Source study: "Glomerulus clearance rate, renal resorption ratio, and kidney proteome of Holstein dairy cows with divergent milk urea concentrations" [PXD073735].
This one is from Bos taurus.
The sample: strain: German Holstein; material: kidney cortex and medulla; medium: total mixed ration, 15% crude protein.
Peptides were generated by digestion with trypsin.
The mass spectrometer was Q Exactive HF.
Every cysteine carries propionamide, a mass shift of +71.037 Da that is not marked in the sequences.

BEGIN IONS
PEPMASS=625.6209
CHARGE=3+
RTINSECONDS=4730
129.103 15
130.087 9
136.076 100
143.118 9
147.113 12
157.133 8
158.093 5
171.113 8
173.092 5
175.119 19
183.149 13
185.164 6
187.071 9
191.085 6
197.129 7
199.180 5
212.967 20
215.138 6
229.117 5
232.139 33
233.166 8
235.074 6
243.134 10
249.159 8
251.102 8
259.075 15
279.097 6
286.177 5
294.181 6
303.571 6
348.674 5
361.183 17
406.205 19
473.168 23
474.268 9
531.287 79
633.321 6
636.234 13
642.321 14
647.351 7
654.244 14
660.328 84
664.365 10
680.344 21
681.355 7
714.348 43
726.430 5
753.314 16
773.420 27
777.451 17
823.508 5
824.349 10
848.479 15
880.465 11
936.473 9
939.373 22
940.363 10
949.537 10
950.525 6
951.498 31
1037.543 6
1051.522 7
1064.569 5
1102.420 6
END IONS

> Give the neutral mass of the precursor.
Result 1873.841 Da; calc: (m/z − 1.00728) × 3.

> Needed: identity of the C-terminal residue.
That is arginine (R).

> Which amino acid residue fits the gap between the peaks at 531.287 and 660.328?
The distance between the peaks is 129.041, which fits the residue mass of glutamate (E), 129.043.

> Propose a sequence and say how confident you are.
EM(+15.99)VDYVADYLEGIEGR
Posterior probability: 99%

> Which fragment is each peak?
175.119 (y1); 232.139 (y2); 361.183 (y3); 474.268 (y4); 531.287 (y5); 660.328 (y6); 773.420 (y7); 936.473 (y8); 1051.522 (y9); 654.244 (b5); 753.314 (b6); 824.349 (b7); 939.373 (b8); 1102.420 (b9); 158.093 (y1-NH3); 642.321 (y6-H2O); 259.075 (b2-H2O); 473.168 (b4-H2O); 636.234 (b5-H2O); 143.118 (VA-CO internal); 171.113 (VA internal); 187.071 (AD internal); 215.138 (LE-CO internal); 243.134 (LE internal); 251.102 (DY-CO internal); 279.097 (DY internal); 136.076 (imm Y)

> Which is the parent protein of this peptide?
Aromatic-L-amino-acid decarboxylase (DDC, P27718), residues 12 to 27.

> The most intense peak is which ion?
The ion observed at m/z 136.076 is imm Y. It represents the immonium ion of tyrosine.

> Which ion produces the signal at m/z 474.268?
Ion y4 is the peak at m/z 474.268: the last 4 residues (IEGR), charge 1+.